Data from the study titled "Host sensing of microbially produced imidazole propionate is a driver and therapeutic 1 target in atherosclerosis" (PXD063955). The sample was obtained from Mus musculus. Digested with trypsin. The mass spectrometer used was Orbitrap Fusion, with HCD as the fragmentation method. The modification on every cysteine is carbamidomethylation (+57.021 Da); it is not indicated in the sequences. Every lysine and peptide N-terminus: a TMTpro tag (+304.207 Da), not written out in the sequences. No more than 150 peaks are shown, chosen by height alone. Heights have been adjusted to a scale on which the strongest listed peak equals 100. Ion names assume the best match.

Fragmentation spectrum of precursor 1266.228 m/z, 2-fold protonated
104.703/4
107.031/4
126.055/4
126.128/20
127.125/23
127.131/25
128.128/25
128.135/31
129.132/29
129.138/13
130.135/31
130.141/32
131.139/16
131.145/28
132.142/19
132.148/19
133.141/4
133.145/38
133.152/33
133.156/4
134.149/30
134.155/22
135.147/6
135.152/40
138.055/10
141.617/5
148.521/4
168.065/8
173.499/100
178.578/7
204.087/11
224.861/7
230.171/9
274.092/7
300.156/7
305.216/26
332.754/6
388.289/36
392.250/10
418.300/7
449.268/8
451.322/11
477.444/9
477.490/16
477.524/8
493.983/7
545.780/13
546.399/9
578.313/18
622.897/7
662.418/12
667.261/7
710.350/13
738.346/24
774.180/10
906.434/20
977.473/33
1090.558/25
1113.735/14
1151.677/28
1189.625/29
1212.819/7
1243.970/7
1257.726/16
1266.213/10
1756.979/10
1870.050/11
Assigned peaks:
m/z 662.418: y3 +KPN
m/z 392.250: b1 +S
m/z 449.268: b2 +G
m/z 578.313: b3 +E
m/z 738.346: b4 +C
m/z 906.434: b6 +PA
m/z 977.473: b7 +A
m/z 1090.558: b8 +L
m/z 1189.625: b9 +V
m/z 1756.979: b15
m/z 1870.050: b16 +L
m/z 1151.677: b17++ +K
m/z 710.350: a4
m/z 1257.726: parent-NH3++
m/z 305.216: cleaved tag
m/z 126.128: tag reporter
m/z 127.125: tag reporter
m/z 127.131: tag reporter
m/z 128.128: tag reporter
m/z 128.135: tag reporter
m/z 129.132: tag reporter
m/z 129.138: tag reporter
m/z 130.135: tag reporter
m/z 130.141: tag reporter
m/z 131.139: tag reporter
m/z 131.145: tag reporter
m/z 132.142: tag reporter
m/z 132.148: tag reporter
m/z 133.141: tag reporter
m/z 133.145: tag reporter
m/z 133.152: tag reporter
m/z 133.156: tag reporter
m/z 134.149: tag reporter
m/z 134.155: tag reporter
m/z 135.147: tag reporter
m/z 135.152: tag reporter
Putative peptide: SGECPAALVGGINLLLKPN
Chance of being right: 0.99
Modified residues: only the fixed ones
Monoisotopic mass: 2530.4438 Da
Matched intensity: 68%
Bond coverage: 11 of 18
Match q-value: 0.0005
Neutral mass: 2530.441 Da
Termini: one end was not made by the enzyme